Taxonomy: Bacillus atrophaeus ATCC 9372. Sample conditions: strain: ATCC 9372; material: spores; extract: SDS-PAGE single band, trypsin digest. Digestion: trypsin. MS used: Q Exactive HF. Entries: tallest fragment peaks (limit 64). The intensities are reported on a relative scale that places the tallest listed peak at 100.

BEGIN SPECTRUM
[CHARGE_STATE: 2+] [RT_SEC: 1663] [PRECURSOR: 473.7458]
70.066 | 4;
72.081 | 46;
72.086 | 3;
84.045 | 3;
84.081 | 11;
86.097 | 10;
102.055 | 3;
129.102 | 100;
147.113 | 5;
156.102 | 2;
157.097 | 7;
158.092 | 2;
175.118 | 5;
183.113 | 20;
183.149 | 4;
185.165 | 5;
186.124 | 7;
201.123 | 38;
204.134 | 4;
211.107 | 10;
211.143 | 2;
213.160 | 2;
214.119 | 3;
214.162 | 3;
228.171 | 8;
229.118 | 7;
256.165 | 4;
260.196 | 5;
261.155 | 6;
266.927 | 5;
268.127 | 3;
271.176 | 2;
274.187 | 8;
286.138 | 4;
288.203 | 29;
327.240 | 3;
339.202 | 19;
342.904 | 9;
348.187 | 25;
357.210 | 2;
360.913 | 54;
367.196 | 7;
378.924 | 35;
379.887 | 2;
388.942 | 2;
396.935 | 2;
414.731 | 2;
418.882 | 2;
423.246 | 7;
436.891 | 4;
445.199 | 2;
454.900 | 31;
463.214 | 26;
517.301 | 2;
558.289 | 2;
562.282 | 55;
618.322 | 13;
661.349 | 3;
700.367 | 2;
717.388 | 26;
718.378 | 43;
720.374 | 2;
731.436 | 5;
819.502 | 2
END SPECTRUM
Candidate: EVGVVDSGGK [99%]
Modified residues: none; Elemental formula: C39H67N11O16; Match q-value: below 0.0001; Source protein: Dihydroxyacetone/glyceraldehyde kinase (BATR1942_05715, A0ABM5LWF2); Organism: Bacillus atrophaeus; Measured neutral mass: 945.477 Da; Order taken from the database: E1-V2
Matched peaks: y1 147.113, y2 204.134, y3 261.155, y4 348.187, y5 463.214, y6 562.282, y7 661.349, y8 718.378, b2 229.118, b3 286.138, y1-18 129.102, y2-18 186.124, y5-18 445.199, y8-18 700.367, b2-18 211.107, b3-18 268.127, b4-18 367.196, a1 102.055, a2 201.123, int(VGV) 256.165, immonium V 72.081, immonium E-18 84.045, immonium K-17 84.081